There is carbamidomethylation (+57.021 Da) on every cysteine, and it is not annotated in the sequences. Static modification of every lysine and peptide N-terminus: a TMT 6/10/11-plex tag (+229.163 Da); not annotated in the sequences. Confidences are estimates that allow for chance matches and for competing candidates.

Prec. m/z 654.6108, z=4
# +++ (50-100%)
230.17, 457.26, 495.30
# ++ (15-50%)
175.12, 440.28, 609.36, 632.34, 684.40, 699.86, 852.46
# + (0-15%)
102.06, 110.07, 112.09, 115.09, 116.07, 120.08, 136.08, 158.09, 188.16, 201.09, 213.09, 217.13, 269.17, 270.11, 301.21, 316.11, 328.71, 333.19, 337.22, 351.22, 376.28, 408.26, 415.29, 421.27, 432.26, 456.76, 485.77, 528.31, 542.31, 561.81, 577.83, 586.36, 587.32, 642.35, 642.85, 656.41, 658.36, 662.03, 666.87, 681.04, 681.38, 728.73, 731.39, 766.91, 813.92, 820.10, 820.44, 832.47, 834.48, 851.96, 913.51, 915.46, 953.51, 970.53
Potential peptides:
1. ARPFPDGLAEDIDKGE[+14.0157]VSAR (probable, 90%)
PTMs: methylation on E16 | Elemental formula: C109[13C]8H189N29[15N]2O36 | Calculated mass: 2614.4121 Da | Precursor error: +0.8 ppm | Share of listed intensity explained: 80% | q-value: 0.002 | Taxon: Mus musculus | Measured neutral mass: 2614.414 Da
Annotated peaks: 457.26 [b(6)^2] | 495.30 [y(7)^2] | 230.17 [cleaved tag] | 699.86 [b(11)^2] | 175.12 [y(1)] | 609.36 [y(9)^2] | 440.28 [b(2)-NH3] | 684.40 [b(4)-NH3] | 852.46 [y(14)^2 iso1] | 632.34 [y(6)] | 542.31 [b(8)^2] | 851.96 [y(14)^2] | 158.09 [y(1)-NH3] | 681.38 [b(15)^3 iso1] | 485.77 [b(7)^2] | 415.29 [internal KG] | 577.83 [b(9)^2] | 813.92 [b(13)^2] | 766.91 [y(12)^2] | 213.09 [internal PD] | 120.08 [F immonium] | 333.19 [y(3)] | 269.17 [b(3)-NH3^2] | 270.11 [internal PDG] | 666.87 [y(10)^2] | 642.85 [b(10)^2 iso1] | 913.51 [b(6)] | 642.35 [b(10)^2] | 351.22 [b(4)^2] | 953.51 [b(7)-NH3] | 112.09 [R-NH3 immonium] | 432.26 [y(4)] | 681.04 [b(15)^3] | 201.09 [internal AE] | 301.21 [b(1)] | 658.36 [y(10)-NH3^2] | 731.39 [y(11)^2] | 102.06 [E immonium] | 728.73 [b(16)^3] | 970.53 [b(7)] | 316.11 [internal AED] | 662.03 [b(14)^3]

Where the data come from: This sample is of Mus musculus origin. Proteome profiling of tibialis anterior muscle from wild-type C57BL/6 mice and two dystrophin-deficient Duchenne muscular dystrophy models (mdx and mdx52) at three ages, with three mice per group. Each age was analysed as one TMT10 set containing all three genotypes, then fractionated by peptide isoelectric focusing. Sample details: strain: C57BL/6 background; material: tibialis anterior muscle; health: mixed: healthy and Duchenne muscular dystrophy models; time: 16 weeks of age; multiplexed genotypes: wild type, mdx, mdx52 (3 mice each); fraction: IEF fraction 66. Digestion: trypsin. Acquired on Q Exactive with HCD.